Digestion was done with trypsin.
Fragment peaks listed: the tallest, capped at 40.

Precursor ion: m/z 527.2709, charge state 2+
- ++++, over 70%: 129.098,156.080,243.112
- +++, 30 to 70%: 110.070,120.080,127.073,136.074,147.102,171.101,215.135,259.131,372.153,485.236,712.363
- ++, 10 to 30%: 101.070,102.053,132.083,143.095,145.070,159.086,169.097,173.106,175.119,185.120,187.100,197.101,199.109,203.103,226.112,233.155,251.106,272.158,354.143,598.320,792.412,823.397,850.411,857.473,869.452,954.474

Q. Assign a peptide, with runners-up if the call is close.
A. VNQNLLESH
Match probability: 99%

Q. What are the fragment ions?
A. 243.11 y2, 110.07 H immonium, 485.24 y4, 372.15 y3, 712.36 y6, 823.40 y7-NH3, 598.32 y5, 101.07 Q immonium, 354.14 y3-H2O, 954.47 y8

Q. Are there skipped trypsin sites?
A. No missed sites.

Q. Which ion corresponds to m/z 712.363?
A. At m/z 712.363: y6, corresponding to the last 6 residues (NLLESH), charge 1+.

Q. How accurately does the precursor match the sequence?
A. Error in ppm: +2.1 (calculated m/z 527.2698).